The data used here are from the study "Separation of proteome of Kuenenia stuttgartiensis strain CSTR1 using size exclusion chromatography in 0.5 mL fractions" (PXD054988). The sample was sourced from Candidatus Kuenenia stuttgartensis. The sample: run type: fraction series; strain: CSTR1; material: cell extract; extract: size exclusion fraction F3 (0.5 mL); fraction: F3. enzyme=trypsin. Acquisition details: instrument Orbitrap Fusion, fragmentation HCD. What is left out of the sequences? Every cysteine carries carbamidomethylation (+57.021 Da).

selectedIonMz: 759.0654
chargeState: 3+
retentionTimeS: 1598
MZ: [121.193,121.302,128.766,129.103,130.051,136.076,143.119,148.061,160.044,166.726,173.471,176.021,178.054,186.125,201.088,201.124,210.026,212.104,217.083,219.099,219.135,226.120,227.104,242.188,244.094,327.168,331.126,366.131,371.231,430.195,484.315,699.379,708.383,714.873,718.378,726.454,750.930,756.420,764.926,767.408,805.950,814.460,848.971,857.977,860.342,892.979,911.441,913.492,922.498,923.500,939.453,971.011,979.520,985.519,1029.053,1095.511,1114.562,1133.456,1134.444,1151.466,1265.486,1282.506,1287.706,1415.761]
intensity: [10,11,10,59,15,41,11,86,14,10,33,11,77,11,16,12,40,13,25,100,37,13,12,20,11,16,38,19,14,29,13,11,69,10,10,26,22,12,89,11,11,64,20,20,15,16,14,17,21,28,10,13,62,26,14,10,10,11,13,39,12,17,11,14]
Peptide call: IKEINKPETYAQLVSENVAE
How sure: 0.99
PTMs: none | Molecular formula: C100H163N25O35 | Cleavages seen: 13 of 19 | Protein match: Small ribosomal subunit protein uS3 (rpsC, Q1Q151) | Protein positions: 103-122 | Organism: Kuenenia stuttgartiensis | Neutral mass: 2274.174 Da | Cleavage: one end was not made by the enzyme
Ion assignments:
130.051	y1-H2O
136.076	immonium Y
148.061	y1
201.088	y2-H2O
217.083	SE internal
219.099	y2
227.104	PE internal
242.188	b2
244.094	EN internal
331.126	SEN internal
371.231	b3
430.195	VSEN internal
484.315	b4
699.379	b12-H2O^2+
708.383	b12^2+
726.454	b6
764.926	b13^2+
805.950	b14-NH3^2+
814.460	b14^2+
848.971	b15-H2O^2+
857.977	b15^2+
913.492	b16-H2O^2+
922.498	b16^2+
971.011	b17-NH3^2+
979.520	b17^2+
1029.053	b18^2+
1287.706	b11
1415.761	b12